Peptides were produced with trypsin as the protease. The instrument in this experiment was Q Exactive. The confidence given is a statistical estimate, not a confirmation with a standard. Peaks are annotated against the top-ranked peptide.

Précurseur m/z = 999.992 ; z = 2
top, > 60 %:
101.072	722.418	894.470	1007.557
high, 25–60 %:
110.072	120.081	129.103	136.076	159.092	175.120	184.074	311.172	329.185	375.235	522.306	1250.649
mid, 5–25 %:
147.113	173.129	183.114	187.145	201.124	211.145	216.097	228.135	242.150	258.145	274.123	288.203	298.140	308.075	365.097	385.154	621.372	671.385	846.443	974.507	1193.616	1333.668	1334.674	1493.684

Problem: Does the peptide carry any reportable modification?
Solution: Yes; carbamidomethylation on C5 and oxidation on M6.

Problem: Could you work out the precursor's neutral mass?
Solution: Applying (m/z − 1.00728) × 2 yields 1997.969 Da.

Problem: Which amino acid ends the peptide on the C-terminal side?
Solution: Arginine, i.e. R.

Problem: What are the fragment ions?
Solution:
y1 +R	175.120
y2 +I	288.203
y3 +S	375.235
y4 +F	522.306
y5 +V	621.372
y6 +T	722.418
y8 +GD	894.470
y9 +L	1007.557
y10 +W	1193.616
y11 +G	1250.649
b2 +LS	201.124
b3 +Q	329.185
b2-18	183.114
b3-18	311.172
a2	173.129
int. SQ	216.097
int. QL	242.150
int. LC[Carbamidomethyl]	274.123
int. C[Carbamidomethyl]M[Oxidation]	308.075
int. C[Carbamidomethyl]M[Oxidation]G	365.097
immonium Q	101.072
immonium F	120.081
immonium W	159.092

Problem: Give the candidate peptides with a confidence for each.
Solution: {"LSQLC[Carbamidomethyl]M[Oxidation]GWLGDTVFSIR": "99%"}